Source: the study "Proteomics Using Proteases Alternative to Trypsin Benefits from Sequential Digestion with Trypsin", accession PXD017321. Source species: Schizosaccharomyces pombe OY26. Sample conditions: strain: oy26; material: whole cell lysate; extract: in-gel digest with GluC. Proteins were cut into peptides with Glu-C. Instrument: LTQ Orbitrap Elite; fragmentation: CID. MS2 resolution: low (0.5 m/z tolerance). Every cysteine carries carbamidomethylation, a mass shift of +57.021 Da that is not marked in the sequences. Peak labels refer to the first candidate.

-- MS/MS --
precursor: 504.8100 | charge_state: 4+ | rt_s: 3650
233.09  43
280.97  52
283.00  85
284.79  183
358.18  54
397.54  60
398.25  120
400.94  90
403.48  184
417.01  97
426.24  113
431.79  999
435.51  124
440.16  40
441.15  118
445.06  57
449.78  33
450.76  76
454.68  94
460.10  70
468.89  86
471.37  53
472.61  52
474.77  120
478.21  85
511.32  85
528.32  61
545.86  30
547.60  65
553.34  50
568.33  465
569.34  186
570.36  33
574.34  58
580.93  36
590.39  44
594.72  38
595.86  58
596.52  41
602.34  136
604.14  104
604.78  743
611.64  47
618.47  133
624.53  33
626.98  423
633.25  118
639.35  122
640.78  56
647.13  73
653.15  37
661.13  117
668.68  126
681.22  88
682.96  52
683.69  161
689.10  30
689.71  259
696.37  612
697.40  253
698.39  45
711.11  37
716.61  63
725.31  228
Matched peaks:
| m/z | ion |
|---|---|
| 358.18 | y4 |
| 471.37 | y5 +L |
| 568.33 | y6 +P |
| 284.79 | y6++ |
| 639.35 | y7 +A |
| 696.37 | y8 +G |
| 398.25 | b4 |
| 511.32 | b5 +I |
| 604.78 | b11++ |
| 661.13 | b12++ +I |
| 689.71 | y14++ or b13++ |
| 569.34 | y6 isotope |
| 697.40 | y8 isotope |
Possible identities:
* RALGIKLRGQNIGAPLGGPK, confident, 99%
Molecular formula: C89H158N30O23
Precursor error: -0.4 ppm
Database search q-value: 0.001
Protein match: Multiprotein-bridging factor 1 (mbf1, O94700)
Residues: 127-146